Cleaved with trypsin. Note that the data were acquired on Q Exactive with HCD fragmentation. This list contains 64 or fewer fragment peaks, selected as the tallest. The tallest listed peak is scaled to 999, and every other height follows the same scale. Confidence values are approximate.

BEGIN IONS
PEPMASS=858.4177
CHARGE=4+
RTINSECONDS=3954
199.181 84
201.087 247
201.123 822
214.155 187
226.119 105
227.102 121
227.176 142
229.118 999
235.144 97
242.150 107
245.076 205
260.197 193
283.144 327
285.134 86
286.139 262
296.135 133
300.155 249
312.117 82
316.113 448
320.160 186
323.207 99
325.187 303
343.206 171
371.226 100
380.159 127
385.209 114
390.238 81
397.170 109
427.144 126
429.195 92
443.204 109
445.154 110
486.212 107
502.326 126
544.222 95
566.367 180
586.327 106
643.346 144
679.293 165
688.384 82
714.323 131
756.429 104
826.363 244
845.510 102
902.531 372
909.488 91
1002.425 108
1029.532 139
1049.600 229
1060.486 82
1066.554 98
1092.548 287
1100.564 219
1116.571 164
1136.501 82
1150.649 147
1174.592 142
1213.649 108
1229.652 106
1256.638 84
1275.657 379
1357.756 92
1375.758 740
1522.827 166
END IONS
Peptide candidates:
1. VEAEDLGVYYC[+57.0215]WQGTHFPQTFGGGTKLEIK - 0.99
Chemical formula: C157H228N38O47S
Calculated monoisotopic mass: 3429.6340 Da
Share of listed intensity explained: 58%
Order taken from the database: V1-E2, L6-G7, V8-C11, W12-Q13, G14-H16, P18-Q19, G23-K26, L27-E28, I29-K30
Ions assigned: 229.118 is b2 | 201.123 is a2 | 1375.758 is y13 | 316.113 is int AED | 902.531 is y9 | 286.139 is int DLG | 300.155 is b3 | 201.087 is int EA | 1049.600 is y10 | 245.076 is int ED | 260.197 is y2 | 320.160 is int GVY | 1522.827 is y14 | 1150.649 is y11 | 296.135 is int GTH | 714.323 is b7 | 502.326 is y4 | 385.209 is int DLGV | 445.154 is int EAED | 443.204 is int GTHF | 226.119 is int PQ | 845.510 is y8 | 371.226 is y3-H2O | 1066.554 is y19^2 | 544.222 is b5 | 429.195 is b4 | 1357.756 is y13-H2O | 909.488 is y17^2 | 285.134 is int HF | 688.384 is y13^2
Probable co-eluting peptide: LLIYLASNLESGVPAR, 2+, precursor 858.49. Ions: 227.176 is b2 | 586.327 is y6 | 1029.532 is y10 | 1100.564 is y11 | 1213.649 is y12